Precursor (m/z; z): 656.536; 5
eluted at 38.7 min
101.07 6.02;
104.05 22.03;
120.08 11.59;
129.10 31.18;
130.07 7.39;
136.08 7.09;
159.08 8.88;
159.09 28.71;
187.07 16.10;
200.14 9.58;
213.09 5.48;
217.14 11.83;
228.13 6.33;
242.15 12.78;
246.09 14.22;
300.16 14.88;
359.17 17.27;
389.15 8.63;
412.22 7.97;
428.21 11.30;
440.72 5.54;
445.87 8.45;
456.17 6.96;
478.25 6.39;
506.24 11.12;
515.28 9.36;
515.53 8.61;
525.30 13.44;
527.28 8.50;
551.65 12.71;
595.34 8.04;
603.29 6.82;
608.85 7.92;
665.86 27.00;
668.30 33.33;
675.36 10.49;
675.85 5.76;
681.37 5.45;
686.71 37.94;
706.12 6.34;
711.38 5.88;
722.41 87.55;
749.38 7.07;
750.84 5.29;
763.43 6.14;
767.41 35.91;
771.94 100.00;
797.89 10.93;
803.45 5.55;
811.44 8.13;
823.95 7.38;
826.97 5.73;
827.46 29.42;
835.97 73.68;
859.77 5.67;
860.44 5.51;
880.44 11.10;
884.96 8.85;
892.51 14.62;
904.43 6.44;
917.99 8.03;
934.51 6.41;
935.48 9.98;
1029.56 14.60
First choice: MINFPVSDWMPDAKIPSGPIQDKWSKYK [0.90]
Calculated monoisotopic mass: 3277.6304 Da
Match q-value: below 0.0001
Protein match: succinate dehydrogenase (Amuc_0985, B2UQS9)
Species: Akkermansia muciniphila
Precursor neutral mass: 3277.644 Da
Labelled peaks:
686.71  y18(3+)
767.41  y13(2+)
129.10  y1-H2O
159.09  imm W
104.05  imm M
359.17  b3
1029.56  y18(2+)
525.30  y4
217.14  a2
120.08  imm F
506.24  b4
675.36  y11(2+)
389.15  SDW internal
412.22  PDAK internal
823.95  y14(2+)
136.08  imm Y
603.29  b5
904.43  b8
478.25  a4
101.07  imm Q
711.38  y5
859.77  y22(3+)

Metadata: The sample comes from Akkermansia muciniphila ATCC BAA-835. Conditions of this sample: strain: MucT (ATCC BAA-835); material: cells; medium: basal medium; treatment: vehicle control; time: 12 h. Digested with trypsin. Spectra were recorded on Orbitrap Exploris 480 using HCD fragmentation.